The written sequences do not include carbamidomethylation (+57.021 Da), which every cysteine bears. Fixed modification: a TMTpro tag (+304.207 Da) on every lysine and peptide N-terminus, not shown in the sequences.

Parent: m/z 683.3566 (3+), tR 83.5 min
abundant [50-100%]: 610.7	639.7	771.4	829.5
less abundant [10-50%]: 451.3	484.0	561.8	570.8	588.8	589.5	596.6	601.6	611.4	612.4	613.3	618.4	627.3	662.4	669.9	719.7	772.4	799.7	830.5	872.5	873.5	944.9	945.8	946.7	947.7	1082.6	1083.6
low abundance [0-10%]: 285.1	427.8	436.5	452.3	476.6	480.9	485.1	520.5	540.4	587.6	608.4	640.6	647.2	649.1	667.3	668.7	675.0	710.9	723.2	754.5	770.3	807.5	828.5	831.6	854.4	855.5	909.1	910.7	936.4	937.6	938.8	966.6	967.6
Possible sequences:
* MGYDTPLHFACK 0.99
Modifications: only the fixed ones
Molecular formula: C80[13C]14H144N18[15N]4O24S2
Calculated mass: 2047.0516 Da
Mass error: -1.8 ppm
Bonds covered: 7 of 11
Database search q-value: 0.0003
Species: Homo sapiens
Ions assigned: y1 (451.3), y1 iso1 (452.3), y5++ (484.0), y6++ (540.4), y7++ (588.8), b8-H2O++ (601.6), b8++ (610.7), y2 (611.4), y2 iso1 (612.4), y8++ (639.7), b9-H2O++ (675.0), b10++ (719.7), b4 (771.4), b4 iso1 (772.4), b11++ (799.7), y4 (829.5), y4 iso1 (830.5), b5-H2O (854.4), b5 (872.5), b5 iso1 (873.5), y5 (966.6), b7 (1082.6)

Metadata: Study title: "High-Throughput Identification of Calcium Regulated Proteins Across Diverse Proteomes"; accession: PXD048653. Material from Homo sapiens was analysed. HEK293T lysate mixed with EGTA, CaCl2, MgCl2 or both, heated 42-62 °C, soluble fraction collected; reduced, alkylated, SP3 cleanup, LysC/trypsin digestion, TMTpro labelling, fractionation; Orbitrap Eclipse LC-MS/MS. Experimental condition: strain: HEK293T; material: cell lysate, soluble fraction after heating; treatment: thermal gradient 42-62 °C (PISA); fraction: 2. The protease used was trypsin. Spectra were acquired by CID fragmentation; the instrument was Orbitrap Eclipse. Low-resolution MS/MS; allow 0.5 m/z on fragment masses.